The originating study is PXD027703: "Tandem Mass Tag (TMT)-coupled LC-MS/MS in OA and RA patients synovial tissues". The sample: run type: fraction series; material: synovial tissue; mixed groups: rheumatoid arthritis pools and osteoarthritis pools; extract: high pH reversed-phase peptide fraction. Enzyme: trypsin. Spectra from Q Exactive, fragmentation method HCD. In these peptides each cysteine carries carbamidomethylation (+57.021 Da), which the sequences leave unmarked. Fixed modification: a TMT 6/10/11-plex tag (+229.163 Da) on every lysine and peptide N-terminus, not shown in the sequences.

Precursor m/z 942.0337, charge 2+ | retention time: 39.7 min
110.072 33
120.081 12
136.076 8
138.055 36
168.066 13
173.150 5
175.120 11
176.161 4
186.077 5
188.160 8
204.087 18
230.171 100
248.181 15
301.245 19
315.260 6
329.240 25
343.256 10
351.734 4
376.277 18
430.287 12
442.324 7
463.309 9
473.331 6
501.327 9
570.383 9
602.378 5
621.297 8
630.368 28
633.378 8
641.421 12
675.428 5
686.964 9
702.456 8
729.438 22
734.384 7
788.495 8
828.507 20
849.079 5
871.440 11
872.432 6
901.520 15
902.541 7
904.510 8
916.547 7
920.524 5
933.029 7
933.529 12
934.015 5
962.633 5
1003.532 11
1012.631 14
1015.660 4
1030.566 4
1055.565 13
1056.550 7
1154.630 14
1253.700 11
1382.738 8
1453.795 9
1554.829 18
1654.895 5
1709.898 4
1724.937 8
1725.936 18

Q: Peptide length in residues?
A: 17 residues.

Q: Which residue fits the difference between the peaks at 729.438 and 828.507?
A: It works out to 99.069, which fits valine (V) (residue mass 99.068).

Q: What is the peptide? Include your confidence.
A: VTAEVVLAHLGGGSTSR
Confidence in the match: 99%

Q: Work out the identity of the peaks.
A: 110.072: Imm-H, 175.120: y1, 230.171: tag ion, 301.245: a1, 329.240: b1, 430.287: b2, 473.331: a3, 501.327: b3, 602.378: a4, 621.297: y7, 630.368: b4, 729.438: b5, 734.384: y8, 828.507: b6, 871.440: y9, 933.029: precursor-H2O 2+, 933.529: precursor-NH3 2+, 1012.631: b8, 1055.565: y11, 1154.630: y12, 1253.700: y13, 1382.738: y14, 1554.829: y16

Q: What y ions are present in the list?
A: y1, y7, y8, y9, y11, y12, y13, y14 and y16.

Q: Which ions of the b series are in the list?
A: b1, b2, b3, b4, b5, b6 and b8.

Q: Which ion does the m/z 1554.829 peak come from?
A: m/z 1554.829 is labelled y16, which refers to the last 16 residues (TAEVVLAHLGGGSTSR), charge 1+.